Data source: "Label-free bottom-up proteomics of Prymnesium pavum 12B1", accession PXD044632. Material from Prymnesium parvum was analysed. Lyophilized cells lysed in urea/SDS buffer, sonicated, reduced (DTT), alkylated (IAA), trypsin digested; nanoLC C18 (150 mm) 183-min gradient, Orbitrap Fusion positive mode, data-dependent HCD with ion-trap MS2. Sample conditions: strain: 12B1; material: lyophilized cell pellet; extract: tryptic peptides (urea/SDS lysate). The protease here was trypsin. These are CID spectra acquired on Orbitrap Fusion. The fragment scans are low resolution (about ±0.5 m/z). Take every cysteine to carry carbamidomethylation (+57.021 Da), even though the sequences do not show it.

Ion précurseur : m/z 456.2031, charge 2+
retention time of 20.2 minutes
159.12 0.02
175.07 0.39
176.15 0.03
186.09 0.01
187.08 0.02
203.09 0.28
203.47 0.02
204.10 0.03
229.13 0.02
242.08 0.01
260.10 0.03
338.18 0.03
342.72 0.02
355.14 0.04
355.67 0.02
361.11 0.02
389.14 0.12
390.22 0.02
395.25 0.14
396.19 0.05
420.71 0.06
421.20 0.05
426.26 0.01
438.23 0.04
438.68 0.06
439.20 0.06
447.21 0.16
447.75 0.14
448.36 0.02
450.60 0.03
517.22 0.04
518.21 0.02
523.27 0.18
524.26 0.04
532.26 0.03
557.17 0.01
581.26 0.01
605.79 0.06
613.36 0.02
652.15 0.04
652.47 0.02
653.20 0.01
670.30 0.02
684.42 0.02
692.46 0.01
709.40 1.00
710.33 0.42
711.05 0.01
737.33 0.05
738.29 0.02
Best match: AMGEQGYR (0.99)
PTMs: none; Calculated mass: 910.3967 Da; Matched intensity: 77%; Backbone bonds with an ion: 7 of 7; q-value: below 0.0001; Protein's organism: Prymnesium parvum; Residues the ladder does not order: none
Explained peaks:
159.12 0.02 <none>
175.07 0.39 <a2 or y1>
176.15 0.03 <none>
186.09 0.01 <none>
187.08 0.02 <none>
203.09 0.28 <b2>
203.47 0.02 <none>
204.10 0.03 <none>
229.13 0.02 <none>
242.08 0.01 <none>
260.10 0.03 <b3>
338.18 0.03 <y2>
342.72 0.02 <none>
355.14 0.04 <y6^2>
355.67 0.02 <none>
361.11 0.02 <a4>
389.14 0.12 <b4>
390.22 0.02 <b4 13C>
395.25 0.14 <y3>
396.19 0.05 <y3 13C>
420.71 0.06 <y7^2>
421.20 0.05 <none>
426.26 0.01 <none>
438.23 0.04 <none>
438.68 0.06 <none>
439.20 0.06 <none>
447.21 0.16 <p-H2O^2>
447.75 0.14 <none>
448.36 0.02 <none>
450.60 0.03 <none>
517.22 0.04 <b5>
518.21 0.02 <none>
523.27 0.18 <y4>
524.26 0.04 <y4 13C>
532.26 0.03 <none>
557.17 0.01 <none>
581.26 0.01 <none>
605.79 0.06 <none>
613.36 0.02 <none>
652.15 0.04 <none>
652.47 0.02 <none>
653.20 0.01 <none>
670.30 0.02 <none>
684.42 0.02 <none>
692.46 0.01 <none>
709.40 1.00 <y6>
710.33 0.42 <y6 13C>
711.05 0.01 <none>
737.33 0.05 <b7>
738.29 0.02 <b7 13C>